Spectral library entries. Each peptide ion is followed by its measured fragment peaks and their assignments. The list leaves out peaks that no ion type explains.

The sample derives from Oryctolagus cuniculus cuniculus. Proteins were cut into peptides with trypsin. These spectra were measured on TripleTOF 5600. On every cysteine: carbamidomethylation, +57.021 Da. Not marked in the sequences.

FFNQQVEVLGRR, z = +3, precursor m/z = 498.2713
120.081 1000 [imm(F)]
599.840 337 [y_10^2]
267.151 227 [a_2]
1345.739 173 [y_11]
712.412 143 [y_6-NH3]
175.120 134 [y_1]
484.300 128 [y_4-NH3]
811.476 113 [y_7-NH3]
243.109 101 [internal-NQ]
1181.640 90 [y_10-NH3]
371.217 80 [y_3-NH3]
828.509 76 [y_7]
729.438 75 [y_6]
956.566 72 [y_8]
542.817 65 [y_9^2]
939.538 58 [y_8-NH3]
534.309 48 [y_9-NH3^2]
664.862 43 [y_11-NH3^2]
470.276 41 [y_8-NH3^2]
295.147 40 [b_2]
101.072 36 [imm(Q)]
501.326 33 [y_4]
300.703 31 [y_5^2]
388.247 30 [y_3]
357.179 27 [internal-QVE]
Certainty: 99%